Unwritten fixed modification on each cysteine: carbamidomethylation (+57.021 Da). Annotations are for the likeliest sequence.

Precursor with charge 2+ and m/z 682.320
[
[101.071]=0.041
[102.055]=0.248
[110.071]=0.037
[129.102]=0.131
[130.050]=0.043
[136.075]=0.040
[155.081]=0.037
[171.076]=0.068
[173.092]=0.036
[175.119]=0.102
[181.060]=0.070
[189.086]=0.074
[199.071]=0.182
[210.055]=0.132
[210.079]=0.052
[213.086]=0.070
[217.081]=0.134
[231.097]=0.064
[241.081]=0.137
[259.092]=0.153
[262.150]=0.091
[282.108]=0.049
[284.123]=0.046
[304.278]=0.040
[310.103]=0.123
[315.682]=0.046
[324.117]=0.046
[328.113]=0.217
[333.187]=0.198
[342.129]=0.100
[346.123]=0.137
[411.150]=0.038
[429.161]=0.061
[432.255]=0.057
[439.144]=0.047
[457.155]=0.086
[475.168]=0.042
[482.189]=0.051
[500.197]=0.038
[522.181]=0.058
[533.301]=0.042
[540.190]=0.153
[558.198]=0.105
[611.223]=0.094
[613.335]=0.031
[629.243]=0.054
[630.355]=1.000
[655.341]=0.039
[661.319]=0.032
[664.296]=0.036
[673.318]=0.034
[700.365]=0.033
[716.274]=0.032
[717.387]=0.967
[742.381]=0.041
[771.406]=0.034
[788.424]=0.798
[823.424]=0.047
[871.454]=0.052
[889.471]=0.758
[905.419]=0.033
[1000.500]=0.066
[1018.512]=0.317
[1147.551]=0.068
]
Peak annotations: 175.119 (y1 +R), 262.150 (y2 +S), 333.187 (y3 +A), 432.255 (y4 +V), 533.301 (y5 +T), 630.355 (y6 +P), 315.682 (y6++), 717.387 (y7 +S), 788.424 (y8 +A), 889.471 (y9 +T), 1018.512 (y10 +E), 1147.551 (y11 +E), 217.081 (b2 +ES), 346.123 (b3 +E), 475.168 (b4 +E), 700.365 (y7-NH3), 871.454 (y9-H2O), 1000.500 (y10-H2O), 199.071 (b2-H2O), 328.113 (b3-H2O), 457.155 (b4-H2O), 558.198 (b5-H2O), 629.243 (b6-H2O), 716.274 (b7-H2O), 102.055 (a1), 189.086 (a2), 673.318 (p-H2O++), 155.081 (internal TA-H2O), 173.092 (internal TA), 213.086 (internal ET-H2O), 231.097 (internal ET), 241.081 (internal EE-H2O), 259.092 (internal EE)
Proposed peptide: ESEETASPTVASR
Assignment confidence: very high, 99%
Chemical formula: C54H90N16O25 | Explained intensity: 78% | Bond coverage: 11 of 12 | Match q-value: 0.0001 | Neutral mass: 1362.625 Da | Residues the ladder does not order: E1-S2

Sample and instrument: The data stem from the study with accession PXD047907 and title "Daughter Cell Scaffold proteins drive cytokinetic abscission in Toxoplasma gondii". Sample: Toxoplasma gondii GT1. The sample: material: tachyzoites. Protease: trypsin. Measurements were performed with Q Exactive as the instrument.